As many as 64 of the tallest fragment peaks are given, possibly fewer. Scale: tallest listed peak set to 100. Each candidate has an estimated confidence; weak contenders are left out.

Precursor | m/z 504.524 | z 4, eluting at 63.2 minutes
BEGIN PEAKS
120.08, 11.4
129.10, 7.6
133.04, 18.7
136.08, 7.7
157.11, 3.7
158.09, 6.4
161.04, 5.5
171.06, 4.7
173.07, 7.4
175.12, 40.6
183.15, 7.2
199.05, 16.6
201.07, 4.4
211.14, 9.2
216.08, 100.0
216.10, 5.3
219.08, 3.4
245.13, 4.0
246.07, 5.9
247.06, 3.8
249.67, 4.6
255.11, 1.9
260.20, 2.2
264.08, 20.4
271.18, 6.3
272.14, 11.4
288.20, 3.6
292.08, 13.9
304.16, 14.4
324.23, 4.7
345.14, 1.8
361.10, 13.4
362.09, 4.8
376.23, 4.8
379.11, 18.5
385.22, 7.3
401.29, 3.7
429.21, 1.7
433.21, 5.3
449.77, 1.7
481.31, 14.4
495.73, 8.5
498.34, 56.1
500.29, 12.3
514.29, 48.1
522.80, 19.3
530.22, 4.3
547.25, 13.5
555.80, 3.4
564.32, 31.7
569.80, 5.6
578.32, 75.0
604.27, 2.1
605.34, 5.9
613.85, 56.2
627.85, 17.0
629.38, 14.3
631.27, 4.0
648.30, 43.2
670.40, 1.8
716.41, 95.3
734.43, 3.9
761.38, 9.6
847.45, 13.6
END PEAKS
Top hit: RDLPIRFEQVITNEER - 99%
Calculated mass: 2014.0596 Da
Bond coverage: 12 of 15
Ions assigned: 175.12: y1; 304.16: y2; 433.21: y3; 547.25: y4; 648.30: y5; 761.38: y6; 272.14: b2; 385.22: b3; 376.23: b6^2; 449.77: b7^2; 514.29: b8^2; 578.32: b9^2; 627.85: b10^2; 157.11: y1-H2O; 158.09: y1-NH3; 530.22: y4-NH3; 631.27: y5-NH3; 255.11: b2-NH3; 734.43: b6-NH3; 569.80: b9-NH3^2; 847.45: b14-H2O^2; 324.23: internal LPI; 345.14: internal TNE; 120.08: F immonium

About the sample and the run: The proteins were cleaved with trypsin. Fragmentation: HCD; instrument: Q Exactive.